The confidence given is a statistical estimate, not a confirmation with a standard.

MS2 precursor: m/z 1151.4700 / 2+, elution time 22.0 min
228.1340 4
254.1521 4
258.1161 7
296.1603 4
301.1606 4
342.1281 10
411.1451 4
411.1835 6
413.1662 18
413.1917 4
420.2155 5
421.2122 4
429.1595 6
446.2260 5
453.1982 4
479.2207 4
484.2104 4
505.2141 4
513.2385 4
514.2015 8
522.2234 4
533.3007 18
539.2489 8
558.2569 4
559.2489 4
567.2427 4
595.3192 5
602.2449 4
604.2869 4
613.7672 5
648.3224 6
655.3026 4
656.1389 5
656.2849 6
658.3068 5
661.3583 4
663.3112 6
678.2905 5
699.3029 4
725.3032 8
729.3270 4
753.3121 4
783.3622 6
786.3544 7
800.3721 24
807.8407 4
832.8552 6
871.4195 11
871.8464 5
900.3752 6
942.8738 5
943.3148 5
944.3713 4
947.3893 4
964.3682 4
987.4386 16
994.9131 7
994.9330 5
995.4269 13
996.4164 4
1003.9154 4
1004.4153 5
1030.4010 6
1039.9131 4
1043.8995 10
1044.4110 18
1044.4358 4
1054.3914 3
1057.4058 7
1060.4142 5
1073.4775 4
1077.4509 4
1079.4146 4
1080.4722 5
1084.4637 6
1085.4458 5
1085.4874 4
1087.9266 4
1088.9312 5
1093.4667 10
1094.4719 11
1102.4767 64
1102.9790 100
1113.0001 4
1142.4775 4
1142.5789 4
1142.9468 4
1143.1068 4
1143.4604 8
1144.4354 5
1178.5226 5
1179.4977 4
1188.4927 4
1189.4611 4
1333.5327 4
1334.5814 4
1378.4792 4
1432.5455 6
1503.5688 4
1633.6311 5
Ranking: {"KSPDEATAADQES(+79.97)EDDLSASR": 0.80}
Neutral mass: 2300.925 Da
Explained peaks: precursor-H3PO4²⁺ iso1 1102.9790, precursor-H3PO4²⁺ 1102.4767, b8 800.3721, internal PDEA 413.1662, y5 533.3007, b9 871.4195, y19²⁺ 1043.8995, internal PDE 342.1281, b5-H2O 539.2489, y19-H3PO4²⁺ 994.9131, internal SPDE 429.1595, b4-NH3 411.1835, y6 648.3224, y4 420.2155, b12-NH3²⁺ 613.7672, precursor-H2O²⁺ 1142.4775, y12-H3PO4 1333.5327, b7 729.3270, b3-NH3 296.1603, precursor-NH3²⁺ 1142.9468

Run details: Material from Homo sapiens was analysed. The peptides come from proteins digested with trypsin. Spectra from autoflex.